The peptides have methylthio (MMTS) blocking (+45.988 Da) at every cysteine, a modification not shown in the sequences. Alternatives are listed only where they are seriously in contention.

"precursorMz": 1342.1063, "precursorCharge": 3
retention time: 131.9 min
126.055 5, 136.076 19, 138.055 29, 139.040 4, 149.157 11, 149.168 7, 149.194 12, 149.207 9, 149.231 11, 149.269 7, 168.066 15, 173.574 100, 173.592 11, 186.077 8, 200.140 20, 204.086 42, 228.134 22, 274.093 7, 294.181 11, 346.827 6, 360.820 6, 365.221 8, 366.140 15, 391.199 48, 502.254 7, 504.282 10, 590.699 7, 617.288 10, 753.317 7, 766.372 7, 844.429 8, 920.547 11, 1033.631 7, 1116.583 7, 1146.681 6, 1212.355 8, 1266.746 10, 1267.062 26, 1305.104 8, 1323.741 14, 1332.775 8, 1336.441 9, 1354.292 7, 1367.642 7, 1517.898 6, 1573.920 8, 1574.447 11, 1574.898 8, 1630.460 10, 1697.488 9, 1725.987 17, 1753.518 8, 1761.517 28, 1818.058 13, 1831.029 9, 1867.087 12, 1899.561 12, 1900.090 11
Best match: NLYIAGFSLLLSFLLRRLVTLISQQATLLASNEAFK
Posterior probability: 0.60
Other possibilities: -
Fragment ions:
- 136.076: imm(Y)
- 200.140: a2+
- 228.134: b2+
- 294.181: y2+
- 365.221: y3+
- 391.199: b3+
- 504.282: b4+
- 766.372: y7+
- 1336.441: precursor-NH3+++

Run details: organism=Mus musculus. Conditions of this sample: material: lacrimal gland; strain: BALB/c; health: healthy control; time: 38 weeks of age; extract: urea lysate, S-Trap tryptic digest. Proteolysis was carried out with trypsin. Spectra were acquired by HCD fragmentation; the instrument was Orbitrap Fusion ETD.